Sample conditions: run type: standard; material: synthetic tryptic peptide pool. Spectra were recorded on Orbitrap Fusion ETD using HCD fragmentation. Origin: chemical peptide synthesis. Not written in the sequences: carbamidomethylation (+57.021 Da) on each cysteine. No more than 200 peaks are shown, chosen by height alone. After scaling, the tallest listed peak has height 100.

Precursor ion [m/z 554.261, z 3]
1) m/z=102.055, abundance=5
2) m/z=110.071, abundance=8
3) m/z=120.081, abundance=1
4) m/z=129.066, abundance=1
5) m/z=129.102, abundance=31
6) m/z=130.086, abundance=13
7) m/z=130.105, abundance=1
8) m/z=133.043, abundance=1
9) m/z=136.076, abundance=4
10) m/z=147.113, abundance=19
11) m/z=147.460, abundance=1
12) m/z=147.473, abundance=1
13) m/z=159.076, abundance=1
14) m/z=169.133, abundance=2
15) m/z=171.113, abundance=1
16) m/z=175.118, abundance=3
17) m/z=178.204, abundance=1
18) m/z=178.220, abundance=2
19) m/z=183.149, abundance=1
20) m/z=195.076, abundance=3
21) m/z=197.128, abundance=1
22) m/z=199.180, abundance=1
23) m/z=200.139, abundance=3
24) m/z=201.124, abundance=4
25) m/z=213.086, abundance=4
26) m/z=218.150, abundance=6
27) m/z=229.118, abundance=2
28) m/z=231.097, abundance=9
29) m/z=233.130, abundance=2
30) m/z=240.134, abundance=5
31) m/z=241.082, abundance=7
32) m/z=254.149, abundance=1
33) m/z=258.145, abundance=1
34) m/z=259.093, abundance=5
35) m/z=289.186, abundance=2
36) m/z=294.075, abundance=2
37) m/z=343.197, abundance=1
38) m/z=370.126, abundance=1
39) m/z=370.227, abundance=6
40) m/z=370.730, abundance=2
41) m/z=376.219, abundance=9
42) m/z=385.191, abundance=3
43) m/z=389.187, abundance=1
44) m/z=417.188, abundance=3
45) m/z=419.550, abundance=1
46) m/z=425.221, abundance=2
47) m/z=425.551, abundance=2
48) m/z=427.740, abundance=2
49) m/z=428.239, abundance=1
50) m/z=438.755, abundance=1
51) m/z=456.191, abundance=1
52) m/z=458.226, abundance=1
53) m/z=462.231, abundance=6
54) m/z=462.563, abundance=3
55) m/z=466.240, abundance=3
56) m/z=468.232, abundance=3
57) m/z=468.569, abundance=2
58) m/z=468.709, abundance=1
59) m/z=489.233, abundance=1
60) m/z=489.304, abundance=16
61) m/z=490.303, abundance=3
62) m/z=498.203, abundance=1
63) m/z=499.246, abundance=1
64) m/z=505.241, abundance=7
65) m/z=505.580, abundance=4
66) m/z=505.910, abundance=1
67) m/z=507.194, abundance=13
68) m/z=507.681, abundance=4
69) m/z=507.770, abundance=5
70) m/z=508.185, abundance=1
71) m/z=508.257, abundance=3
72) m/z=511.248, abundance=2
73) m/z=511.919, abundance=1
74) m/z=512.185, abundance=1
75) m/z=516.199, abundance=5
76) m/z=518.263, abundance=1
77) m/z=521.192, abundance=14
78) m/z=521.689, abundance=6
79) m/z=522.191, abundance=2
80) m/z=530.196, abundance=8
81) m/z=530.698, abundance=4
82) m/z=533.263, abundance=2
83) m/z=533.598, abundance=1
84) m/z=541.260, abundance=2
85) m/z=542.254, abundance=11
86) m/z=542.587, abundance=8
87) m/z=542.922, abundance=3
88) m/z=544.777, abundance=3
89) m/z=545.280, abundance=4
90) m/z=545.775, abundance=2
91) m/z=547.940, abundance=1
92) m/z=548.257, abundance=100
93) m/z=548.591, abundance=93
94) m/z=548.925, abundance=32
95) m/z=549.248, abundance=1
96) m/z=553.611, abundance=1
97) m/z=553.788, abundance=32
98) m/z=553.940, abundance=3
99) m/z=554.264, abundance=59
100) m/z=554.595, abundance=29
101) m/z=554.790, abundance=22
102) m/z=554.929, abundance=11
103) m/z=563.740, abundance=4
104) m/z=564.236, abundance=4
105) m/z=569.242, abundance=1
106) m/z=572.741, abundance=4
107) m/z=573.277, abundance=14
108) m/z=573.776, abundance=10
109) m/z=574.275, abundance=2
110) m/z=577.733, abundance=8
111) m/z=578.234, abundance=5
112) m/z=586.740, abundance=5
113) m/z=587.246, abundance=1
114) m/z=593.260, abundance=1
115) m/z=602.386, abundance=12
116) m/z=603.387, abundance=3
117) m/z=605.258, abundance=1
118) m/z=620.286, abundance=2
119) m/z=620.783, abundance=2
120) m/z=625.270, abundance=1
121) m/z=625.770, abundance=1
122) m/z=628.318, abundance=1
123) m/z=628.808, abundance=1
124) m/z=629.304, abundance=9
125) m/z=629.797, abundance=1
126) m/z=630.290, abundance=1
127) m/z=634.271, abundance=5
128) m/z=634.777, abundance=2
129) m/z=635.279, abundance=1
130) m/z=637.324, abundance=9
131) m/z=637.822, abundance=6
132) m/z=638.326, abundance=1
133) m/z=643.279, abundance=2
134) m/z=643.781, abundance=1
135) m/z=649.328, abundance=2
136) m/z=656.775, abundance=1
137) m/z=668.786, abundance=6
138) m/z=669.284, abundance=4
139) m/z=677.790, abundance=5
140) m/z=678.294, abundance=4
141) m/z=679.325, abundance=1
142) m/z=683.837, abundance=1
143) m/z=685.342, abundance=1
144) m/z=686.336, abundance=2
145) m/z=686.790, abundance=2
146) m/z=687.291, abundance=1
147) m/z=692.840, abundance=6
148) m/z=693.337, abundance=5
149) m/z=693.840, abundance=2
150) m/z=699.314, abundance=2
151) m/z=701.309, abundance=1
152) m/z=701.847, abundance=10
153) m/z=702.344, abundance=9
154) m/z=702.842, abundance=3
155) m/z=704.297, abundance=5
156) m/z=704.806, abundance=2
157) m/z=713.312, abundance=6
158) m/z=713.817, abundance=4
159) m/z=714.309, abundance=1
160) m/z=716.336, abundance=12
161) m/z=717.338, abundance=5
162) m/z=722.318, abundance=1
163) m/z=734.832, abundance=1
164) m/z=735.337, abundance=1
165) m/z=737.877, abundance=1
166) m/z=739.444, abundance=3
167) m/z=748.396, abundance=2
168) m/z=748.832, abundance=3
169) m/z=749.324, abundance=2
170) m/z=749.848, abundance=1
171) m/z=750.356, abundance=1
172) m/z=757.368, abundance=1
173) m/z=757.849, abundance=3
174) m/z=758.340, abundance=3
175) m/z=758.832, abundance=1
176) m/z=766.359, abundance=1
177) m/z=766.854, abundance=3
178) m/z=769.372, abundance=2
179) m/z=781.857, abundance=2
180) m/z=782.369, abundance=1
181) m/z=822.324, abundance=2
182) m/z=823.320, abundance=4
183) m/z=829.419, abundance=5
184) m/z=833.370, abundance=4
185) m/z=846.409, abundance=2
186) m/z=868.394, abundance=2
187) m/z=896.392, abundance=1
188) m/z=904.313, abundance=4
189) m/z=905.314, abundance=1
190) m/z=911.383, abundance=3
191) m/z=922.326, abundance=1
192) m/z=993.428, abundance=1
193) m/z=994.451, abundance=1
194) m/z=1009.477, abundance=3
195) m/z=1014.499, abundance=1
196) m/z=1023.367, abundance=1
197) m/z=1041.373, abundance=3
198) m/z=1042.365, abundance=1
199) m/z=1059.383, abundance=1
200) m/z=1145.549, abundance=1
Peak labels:
* 147.113 = y1 +K
* 218.150 = y2 +A
* 289.186 = y3 +A
* 376.219 = y4 +S
* 489.304 = y5 +I
* 602.386 = y6 +L
* 739.444 = y7 +H
* 370.227 = y7²⁺
* 427.740 = y8²⁺ +D
* 1014.499 = y9 +C
* 1145.549 = y10 +M
* 573.277 = y10²⁺
* 637.324 = y11²⁺ +K
* 425.221 = y11³⁺
* 701.847 = y12²⁺ +E
* 468.232 = y12³⁺
* 766.359 = y13²⁺ +E
* 511.248 = y13³⁺
* 259.093 = b2 +EE
* 922.326 = b7
* 1059.383 = b8 +H
* 530.196 = b8²⁺
* 586.740 = b9²⁺ +L
* 643.279 = b10²⁺ +I
* 686.790 = b11²⁺ +S
* 722.318 = b12²⁺ +A
* 129.102 = y1-H2O
* 130.086 = y1-NH3
* 200.139 = y2-H2O
* 201.124 = y2-NH3
* 499.246 = y9-NH3²⁺
* 628.318 = y11-H2O²⁺
* 628.808 = y11-NH3²⁺
* 692.840 = y12-H2O²⁺
* 757.368 = y13-H2O²⁺
* 241.082 = b2-H2O
* 370.126 = b3-H2O
* 904.313 = b7-H2O
* 1041.373 = b8-H2O
* 521.192 = b8-H2O²⁺
* 577.733 = b9-H2O²⁺
* 634.271 = b10-H2O²⁺
* 677.790 = b11-H2O²⁺
* 713.312 = b12-H2O²⁺
* 748.832 = b13-H2O²⁺
* 102.055 = a1
* 231.097 = a2
* 548.257 = precursor-H2O³⁺
* 554.264 = precursor³⁺
* 159.076 = internal SA
* 240.134 = internal EK-H2O
* 258.145 = internal EK
* 343.197 = internal ISAA
* 389.187 = internal EKM
* 110.071 = imm H
* 133.043 = imm C(cam)
* 130.105 = y1-H2O+i
* 370.730 = y7²⁺+i
* 425.551 = y11³⁺+i
* 428.239 = y8²⁺+i
* 468.569 = y12³⁺+i
* 490.303 = y5+i
* 521.689 = b8-H2O²⁺+i
* 522.191 = b8-H2O²⁺+2i
* 530.698 = b8²⁺+i
* 548.591 = precursor-H2O³⁺+i
* 548.925 = precursor-H2O³⁺+2i
* 554.595 = precursor³⁺+i
* 554.929 = precursor³⁺+2i
* 573.776 = y10²⁺+i
* 574.275 = y10²⁺+2i
* 578.234 = b9-H2O²⁺+i
* 587.246 = b9²⁺+i
* 603.387 = y6+i
* 634.777 = b10-H2O²⁺+i
* 635.279 = b10-H2O²⁺+2i
* 637.822 = y11²⁺+i
* 638.326 = y11²⁺+2i
* 643.781 = b10²⁺+i
* 678.294 = b11-H2O²⁺+i
* 687.291 = b11²⁺+i
* 693.337 = y12-H2O²⁺+i
* 693.840 = y12-H2O²⁺+2i
* 702.344 = y12²⁺+i
* 702.842 = y12²⁺+2i
* 713.817 = b12-H2O²⁺+i
* 714.309 = b12-H2O²⁺+2i
* 749.324 = b13-H2O²⁺+i
* 905.314 = b7-H2O+i
* 1042.365 = b8-H2O+i
Proposed sequence: EEEKMCDHLISAAK (confident)
Mods: only the fixed ones
Calculated monoisotopic mass: 1659.7596 Da
Matched intensity: 68%
Order not shown by the fragments: none